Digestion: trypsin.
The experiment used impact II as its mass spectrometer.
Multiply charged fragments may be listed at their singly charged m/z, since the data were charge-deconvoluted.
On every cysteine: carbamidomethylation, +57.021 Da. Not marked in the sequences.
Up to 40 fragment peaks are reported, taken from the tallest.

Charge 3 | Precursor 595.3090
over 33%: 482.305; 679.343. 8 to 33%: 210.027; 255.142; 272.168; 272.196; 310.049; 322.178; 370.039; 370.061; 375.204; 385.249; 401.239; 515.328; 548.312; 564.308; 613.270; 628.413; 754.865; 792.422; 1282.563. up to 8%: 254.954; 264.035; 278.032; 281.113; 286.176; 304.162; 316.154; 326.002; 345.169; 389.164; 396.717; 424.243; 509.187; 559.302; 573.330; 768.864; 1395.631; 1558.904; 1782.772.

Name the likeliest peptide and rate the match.
LTAVYSEEVLDFIER
Est. probability: 99%

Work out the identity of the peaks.
286.176  b3
304.162  y2
385.249  b4
396.717  y6++
509.187  internal-YSEE
548.312  b5
564.308  y4
679.343  y5
792.422  y6

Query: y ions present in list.
y2, y4, y5 and y6.